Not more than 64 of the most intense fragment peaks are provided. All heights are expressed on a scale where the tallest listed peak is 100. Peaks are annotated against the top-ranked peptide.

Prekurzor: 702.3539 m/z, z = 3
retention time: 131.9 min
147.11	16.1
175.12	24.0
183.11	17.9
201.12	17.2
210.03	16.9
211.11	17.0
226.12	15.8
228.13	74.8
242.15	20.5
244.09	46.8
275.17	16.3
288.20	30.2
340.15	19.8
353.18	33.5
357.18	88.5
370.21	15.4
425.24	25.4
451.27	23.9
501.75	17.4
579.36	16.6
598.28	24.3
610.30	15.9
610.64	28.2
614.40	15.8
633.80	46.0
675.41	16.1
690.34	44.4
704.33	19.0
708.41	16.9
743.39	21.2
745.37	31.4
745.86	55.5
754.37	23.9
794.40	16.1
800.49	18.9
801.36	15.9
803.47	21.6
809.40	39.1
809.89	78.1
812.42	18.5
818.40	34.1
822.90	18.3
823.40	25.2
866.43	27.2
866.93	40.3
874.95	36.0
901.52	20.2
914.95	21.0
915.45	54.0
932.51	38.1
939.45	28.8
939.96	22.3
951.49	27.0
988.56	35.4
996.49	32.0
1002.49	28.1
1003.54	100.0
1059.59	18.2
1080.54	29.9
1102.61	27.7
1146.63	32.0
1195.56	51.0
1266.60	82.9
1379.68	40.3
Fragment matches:
  175.12 y1 +R
  288.20 y2 +L
  451.27 y3 +Y
  579.36 y4 +K
  708.41 y5 +E
  951.49 y7 +NE
  1080.54 y8 +E
  1195.56 y9 +D
  598.28 y9²⁺
  1266.60 y10 +A
  633.80 y10²⁺
  1379.68 y11 +L
  690.34 y11²⁺
  754.37 y12²⁺ +Q
  818.40 y13²⁺ +Q
  874.95 y14²⁺ +L
  996.49 y16²⁺ +NE
  228.13 b2 +IN
  357.18 b3 +E
  745.37 y12-H2O²⁺
  745.86 y12-NH3²⁺
  809.40 y13-H2O²⁺
  809.89 y13-NH3²⁺
  866.43 y14-NH3²⁺
  211.11 b2-NH3
  340.15 b3-NH3
  242.15 int LQ
  244.09 int NE
  370.21 int LQQ
  866.93 y14-NH3²⁺ M+1
Putative peptide: INELQQLADENEEKYLR, 99%
Cleavages seen: 15 of 16
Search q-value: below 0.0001
Protein: Protein GrpE (grpE, P63191)
Species: Staphylococcus aureus
Neutral mass: 2104.040 Da
Order not fixed by the main ion series: N11-E12

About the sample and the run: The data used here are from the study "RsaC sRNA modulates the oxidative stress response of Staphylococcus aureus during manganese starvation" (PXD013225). Sample: Staphylococcus aureus. Experimental condition: material: cytoplasmic proteins; method: label-free nanoLC-MS/MS. Cleavage enzyme: trypsin.